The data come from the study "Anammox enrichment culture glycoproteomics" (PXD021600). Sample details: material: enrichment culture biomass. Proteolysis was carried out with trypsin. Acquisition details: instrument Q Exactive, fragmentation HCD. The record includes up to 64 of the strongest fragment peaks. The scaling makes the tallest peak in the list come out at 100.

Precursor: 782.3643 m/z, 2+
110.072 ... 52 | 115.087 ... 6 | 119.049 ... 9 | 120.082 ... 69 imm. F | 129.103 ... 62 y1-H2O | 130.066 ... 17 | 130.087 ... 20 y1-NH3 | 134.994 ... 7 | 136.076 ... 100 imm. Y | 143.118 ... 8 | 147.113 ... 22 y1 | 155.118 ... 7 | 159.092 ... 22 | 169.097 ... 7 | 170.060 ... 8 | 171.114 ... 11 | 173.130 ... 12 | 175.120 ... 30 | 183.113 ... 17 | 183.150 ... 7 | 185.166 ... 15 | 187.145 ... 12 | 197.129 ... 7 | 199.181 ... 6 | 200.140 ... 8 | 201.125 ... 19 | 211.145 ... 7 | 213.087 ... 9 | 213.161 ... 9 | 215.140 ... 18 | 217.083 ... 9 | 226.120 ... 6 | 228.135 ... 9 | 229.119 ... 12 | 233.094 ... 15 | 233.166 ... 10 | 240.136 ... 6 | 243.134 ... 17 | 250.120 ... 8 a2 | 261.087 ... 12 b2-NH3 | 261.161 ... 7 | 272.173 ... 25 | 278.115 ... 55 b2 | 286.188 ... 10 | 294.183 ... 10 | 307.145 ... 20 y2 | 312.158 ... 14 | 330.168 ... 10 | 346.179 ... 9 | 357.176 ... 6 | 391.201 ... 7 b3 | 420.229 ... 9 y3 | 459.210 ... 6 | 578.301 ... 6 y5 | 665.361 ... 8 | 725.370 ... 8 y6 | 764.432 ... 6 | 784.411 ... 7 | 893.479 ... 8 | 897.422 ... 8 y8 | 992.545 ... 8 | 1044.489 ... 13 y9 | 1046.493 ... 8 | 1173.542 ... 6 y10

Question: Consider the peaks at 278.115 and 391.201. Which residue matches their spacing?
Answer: Between the peaks lies a gap of 113.086, matching leucine or isoleucine (L/I), for which the residue mass is 113.084.

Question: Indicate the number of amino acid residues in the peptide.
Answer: It contains 13 residues.

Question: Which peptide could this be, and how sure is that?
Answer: YNLEFGDFGTLC[Carbamidomethyl]K [0.99]